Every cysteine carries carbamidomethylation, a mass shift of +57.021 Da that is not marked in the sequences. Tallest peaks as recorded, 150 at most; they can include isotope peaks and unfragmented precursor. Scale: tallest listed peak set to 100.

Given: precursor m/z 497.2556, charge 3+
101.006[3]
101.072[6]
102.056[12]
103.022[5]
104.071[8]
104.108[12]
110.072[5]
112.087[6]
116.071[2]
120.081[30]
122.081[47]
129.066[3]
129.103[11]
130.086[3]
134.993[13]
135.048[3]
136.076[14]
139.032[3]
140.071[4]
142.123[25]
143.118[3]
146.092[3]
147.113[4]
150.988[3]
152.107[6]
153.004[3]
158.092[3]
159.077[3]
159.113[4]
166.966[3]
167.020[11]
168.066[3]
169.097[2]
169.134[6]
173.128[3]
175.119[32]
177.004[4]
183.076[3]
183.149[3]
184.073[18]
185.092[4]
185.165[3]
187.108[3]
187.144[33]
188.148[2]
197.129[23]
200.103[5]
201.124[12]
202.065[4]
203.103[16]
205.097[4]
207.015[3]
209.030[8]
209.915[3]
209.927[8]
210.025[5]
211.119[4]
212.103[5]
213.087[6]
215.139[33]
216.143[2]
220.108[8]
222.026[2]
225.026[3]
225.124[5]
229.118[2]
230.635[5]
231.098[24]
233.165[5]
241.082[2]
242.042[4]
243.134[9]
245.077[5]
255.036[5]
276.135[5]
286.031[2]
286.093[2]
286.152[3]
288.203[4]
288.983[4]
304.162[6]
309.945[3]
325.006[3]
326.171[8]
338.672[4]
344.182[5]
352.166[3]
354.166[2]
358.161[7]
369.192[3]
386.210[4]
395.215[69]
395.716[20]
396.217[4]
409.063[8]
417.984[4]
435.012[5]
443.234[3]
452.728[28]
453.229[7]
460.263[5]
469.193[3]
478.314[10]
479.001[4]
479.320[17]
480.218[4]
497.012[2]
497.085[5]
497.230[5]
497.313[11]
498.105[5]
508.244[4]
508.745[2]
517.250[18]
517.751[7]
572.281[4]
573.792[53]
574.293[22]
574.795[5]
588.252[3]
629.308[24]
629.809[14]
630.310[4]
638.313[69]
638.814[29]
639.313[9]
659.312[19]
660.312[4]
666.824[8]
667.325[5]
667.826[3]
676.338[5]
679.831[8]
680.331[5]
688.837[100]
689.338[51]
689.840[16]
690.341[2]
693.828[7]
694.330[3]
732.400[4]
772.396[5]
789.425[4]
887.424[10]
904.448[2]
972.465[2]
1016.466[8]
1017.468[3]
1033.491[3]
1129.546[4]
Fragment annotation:
y1 +R 175.119
y2 +E 304.162
y3 +R 460.263
y3++ 230.635
y5 +SE 676.338
y5++ 338.672
y6 +I 789.425
y6++ 395.215
y7 +D 904.448
y7++ 452.728
y8 +E 1033.491
y8++ 517.250
y9++ +L 573.792
y10++ +E 638.313
y11++ +T 688.837
b2 +IT 215.139
b3 +E 344.182
y1-NH3 158.092
y2-H2O 286.152
y3-NH3 443.234
y4-NH3 572.281
y5-NH3 659.312
y6-NH3 772.396
y6-H2O++ 386.210
y7-NH3 887.424
y8-NH3 1016.466
y8-H2O++ 508.244
y9-NH3 1129.546
y10-H2O++ 629.308
y11-H2O++ 679.831
b2-H2O 197.129
b3-H2O 326.171
a2 187.144
internal IS-CO 173.128
internal IS 201.124
internal TE-CO 203.103
internal TE-H2O 213.087
internal EL-H2O 225.124
internal DI 229.118
internal TE 231.098
internal EL 243.134
internal ED 245.077
internal LED 358.161
immonium E 102.056
immonium R-NH3 112.087
a2 iso1 188.148
b2 iso1 216.143
y6++ iso1 395.716
y6++ iso2 396.217
y7++ iso1 453.229
y8-H2O++ iso1 508.745
y8++ iso1 517.751
y9++ iso1 574.293
y9++ iso2 574.795
y10-H2O++ iso1 629.809
y10-H2O++ iso2 630.310
y10++ iso1 638.814
y10++ iso2 639.313
y5-NH3 iso1 660.312
y11-H2O++ iso1 680.331
y11++ iso1 689.338
y11++ iso2 689.840
y11++ iso3 690.341
y8-NH3 iso1 1017.468
Possible identities:
1) ITELEDISERER 99%
PTMs: none | Chemical formula: C61H104N18O25 | Calculated monoisotopic mass: 1488.7420 Da | Error: +2.0 ppm | Share of listed intensity explained: 64% | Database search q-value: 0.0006

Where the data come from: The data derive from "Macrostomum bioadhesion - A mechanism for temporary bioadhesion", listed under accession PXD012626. The sample is from Macrostomum lignano. Conditions of this sample: strain: DV1. Cleaved with trypsin. Instrument and fragmentation method: Q Exactive, HCD.